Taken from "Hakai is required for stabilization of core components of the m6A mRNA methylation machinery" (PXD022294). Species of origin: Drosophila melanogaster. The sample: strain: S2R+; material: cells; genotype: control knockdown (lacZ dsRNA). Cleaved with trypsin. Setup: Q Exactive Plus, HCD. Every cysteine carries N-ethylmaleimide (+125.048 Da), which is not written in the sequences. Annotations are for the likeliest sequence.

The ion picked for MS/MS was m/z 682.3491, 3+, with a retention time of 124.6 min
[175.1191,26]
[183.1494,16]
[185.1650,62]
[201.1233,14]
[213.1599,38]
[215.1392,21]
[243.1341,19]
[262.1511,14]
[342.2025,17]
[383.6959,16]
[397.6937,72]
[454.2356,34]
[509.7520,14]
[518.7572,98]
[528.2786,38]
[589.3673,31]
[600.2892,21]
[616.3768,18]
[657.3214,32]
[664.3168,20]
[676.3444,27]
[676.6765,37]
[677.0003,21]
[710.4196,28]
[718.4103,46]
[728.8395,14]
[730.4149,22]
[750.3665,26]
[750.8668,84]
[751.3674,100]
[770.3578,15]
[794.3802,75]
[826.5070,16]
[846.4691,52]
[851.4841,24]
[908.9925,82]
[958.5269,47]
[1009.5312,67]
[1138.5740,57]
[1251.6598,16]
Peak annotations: 175.1191 [y1], 201.1233 [IS internal], 215.1392 [TL internal], 243.1341 [LE internal], 262.1511 [y2], 397.6937 [b6^2], 454.2356 [b7^2], 509.7520 [b8-H2O^2], 518.7572 [b8^2], 528.2786 [b4], 589.3673 [y5], 600.2892 [b9^2], 657.3214 [b5], 664.3168 [b10^2], 676.3444 [parent-H2O^3], 676.6765 [parent-NH3^3], 718.4103 [y6], 728.8395 [b11^2], 750.8668 [y12-NH3^2], 751.3674 [y12-NH3^2 13C], 770.3578 [b12-H2O^2], 794.3802 [b6], 846.4691 [y7], 1009.5312 [y8], 1138.5740 [y9], 1251.6598 [y10]
Peptide: [Acetyl]-LRTDEHLEYQETLISR
Conf.: good
Mods: acetylation on the N-terminus | Formula: C88H141N25O31 | Calculated mass: 2044.0225 Da | Bond coverage: 10 of 15 | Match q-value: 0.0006